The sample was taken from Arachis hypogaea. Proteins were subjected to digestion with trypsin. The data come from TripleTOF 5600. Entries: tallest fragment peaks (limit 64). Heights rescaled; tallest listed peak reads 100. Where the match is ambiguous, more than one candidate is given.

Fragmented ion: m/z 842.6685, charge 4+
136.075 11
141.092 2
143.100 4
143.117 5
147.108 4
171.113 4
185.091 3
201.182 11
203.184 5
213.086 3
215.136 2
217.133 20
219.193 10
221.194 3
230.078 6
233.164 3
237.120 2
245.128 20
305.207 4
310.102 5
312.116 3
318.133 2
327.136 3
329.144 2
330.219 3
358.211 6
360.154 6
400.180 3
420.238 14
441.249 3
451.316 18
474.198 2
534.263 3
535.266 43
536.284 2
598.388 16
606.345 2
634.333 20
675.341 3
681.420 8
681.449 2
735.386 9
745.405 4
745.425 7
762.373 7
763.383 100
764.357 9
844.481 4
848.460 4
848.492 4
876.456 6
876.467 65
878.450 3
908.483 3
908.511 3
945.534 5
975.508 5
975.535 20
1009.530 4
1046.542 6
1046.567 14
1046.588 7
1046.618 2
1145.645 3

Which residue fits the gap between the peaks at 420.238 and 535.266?
The peaks are 115.028 apart, matching aspartate (D) with residue mass 115.027.

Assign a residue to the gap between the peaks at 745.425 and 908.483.
The separation is 163.058, consistent with tyrosine (Y) at residue mass 163.063.

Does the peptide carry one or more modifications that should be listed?
Yes, the peptide carries an iTRAQ 8-plex tag on the N-terminus, oxidation on M18, oxidation on M21 and an iTRAQ 8-plex tag on K23.

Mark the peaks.
imm(Y) 136.075 | int VA-CO 143.117 | int VA 171.113 | int DP-CO 185.091 | int DP 213.086 | int PF-CO 217.133 | int ND 230.078 | int PF 245.128 | int VND 329.144 | int PFI 358.211 | int DPF 360.154 | int AVND 400.180 | b(1) 420.238 | y(1) 451.316 | int NDPF 474.198 | b(2) 535.266 | y(2) 598.388 | a(3) 606.345 | b(3) 634.333 | y(3)-CH4SO 681.420 | a(4) 735.386 | y(3) 745.425 | b(4) 763.383 | y(4)-CH4SO 844.481 | b(5) 876.467 | y(4) 908.483 | y(5)-CH4SO 945.534 | b(6) 975.535 | y(5) 1009.530 | b(7) 1046.567 | b(8) 1145.645

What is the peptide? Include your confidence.
(+304.21)-DDVELVAVNDPFITTDYM(+15.99)TYM(+15.99)FK(+304.21)
Reliability: 99%
Other candidates: nothing close